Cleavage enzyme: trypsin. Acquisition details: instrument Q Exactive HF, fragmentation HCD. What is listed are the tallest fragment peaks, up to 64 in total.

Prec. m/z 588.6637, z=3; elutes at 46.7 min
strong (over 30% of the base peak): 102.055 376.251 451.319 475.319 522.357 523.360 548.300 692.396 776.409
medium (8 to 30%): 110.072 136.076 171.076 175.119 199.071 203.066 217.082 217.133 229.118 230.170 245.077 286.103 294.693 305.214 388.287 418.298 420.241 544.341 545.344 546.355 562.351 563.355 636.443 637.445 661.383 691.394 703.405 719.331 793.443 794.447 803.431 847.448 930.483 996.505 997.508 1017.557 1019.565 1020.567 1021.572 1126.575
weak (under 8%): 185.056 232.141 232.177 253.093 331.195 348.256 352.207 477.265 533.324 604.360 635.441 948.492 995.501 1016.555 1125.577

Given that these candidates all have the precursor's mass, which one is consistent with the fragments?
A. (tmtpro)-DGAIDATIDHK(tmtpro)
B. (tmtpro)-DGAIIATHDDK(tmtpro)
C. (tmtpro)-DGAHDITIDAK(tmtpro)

A; (tmtpro)-DGAIDATIDHK(tmtpro). Ion matches (b and y): 11 for A, 5 for B and 5 for C.

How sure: 99%
Ions assigned:
110.072,Imm-H
294.693,y2^2
305.214,cleaved tag
352.207,y3^2
420.241,b1
451.319,y1
477.265,b2
548.300,b3
661.383,b4
703.405,y3
776.409,b5
847.448,b6
930.483,b7-H2O
948.492,b7